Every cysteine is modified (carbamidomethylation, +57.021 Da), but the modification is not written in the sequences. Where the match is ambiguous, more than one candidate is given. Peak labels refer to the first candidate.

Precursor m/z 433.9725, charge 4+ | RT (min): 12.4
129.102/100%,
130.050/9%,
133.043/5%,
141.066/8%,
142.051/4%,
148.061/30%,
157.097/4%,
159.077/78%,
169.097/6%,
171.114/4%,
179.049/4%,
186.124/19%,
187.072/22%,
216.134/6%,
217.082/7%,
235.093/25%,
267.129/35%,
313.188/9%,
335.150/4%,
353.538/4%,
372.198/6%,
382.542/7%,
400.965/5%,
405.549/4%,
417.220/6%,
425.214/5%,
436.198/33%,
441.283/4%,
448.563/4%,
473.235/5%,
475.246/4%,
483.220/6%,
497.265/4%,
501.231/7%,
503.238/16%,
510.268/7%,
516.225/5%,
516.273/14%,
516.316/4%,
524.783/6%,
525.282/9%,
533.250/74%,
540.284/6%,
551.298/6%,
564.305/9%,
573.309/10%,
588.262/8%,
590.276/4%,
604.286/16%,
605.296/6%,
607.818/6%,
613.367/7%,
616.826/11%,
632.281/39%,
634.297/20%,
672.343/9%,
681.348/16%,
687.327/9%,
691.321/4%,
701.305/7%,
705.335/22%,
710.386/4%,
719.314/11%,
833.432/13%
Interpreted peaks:
- y_1, 179.049
- y_2, 335.150
- y_3, 436.198
- y_4, 533.250
- y_4^2, 267.129
- y_5, 634.297
- y_6, 705.335
- y_7, 833.432
- y_7^2, 417.220
- y_9^2, 524.783
- y_10^2, 573.309
- y_10^3, 382.542
- y_11^2, 616.826
- y_12^2, 681.348
- y_13^3, 497.265
- y_14^3, 516.273
- b_2, 187.072
- b_5, 501.231
- b_6, 588.262
- y_4-NH3, 516.225
- y_6-H2O, 687.327
- y_10-H2O^2, 564.305
- y_11-H2O^2, 607.818
- y_12-H2O^2, 672.343
- b_5-H2O, 483.220
- a_2, 159.077
- a_5, 473.235
- int. GK, 186.124
- int. SK, 216.134
- int. ES, 217.082
- int. PSK, 313.188
- int. PSKK, 441.283
- int. PSKKAT, 613.367
- immonium C(cam), 133.043
Best match: DAGKESPSKKATPTRC
How sure: secure, 99%
Lower-ranked matches: n/a
Calculated mass: 1731.8574 Da
Mass error: +2.0 ppm
Intensity explained: 58%
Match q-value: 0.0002
Organism: Trichoplusia ni
Residues the ladder does not order: D1-A2, S8-K9

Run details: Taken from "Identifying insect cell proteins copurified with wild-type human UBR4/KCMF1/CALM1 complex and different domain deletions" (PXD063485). Organism(s): Trichoplusia ni. Conditions of this sample: strain: High Five cells; material: purified recombinant human UBR4/KCMF1/CALM1 complex with copurified insect proteins; extract: HisTrap affinity and size-exclusion purification. The protease here was Asp-N. Recorded with HCD fragmentation (instrument: Orbitrap Exploris 480).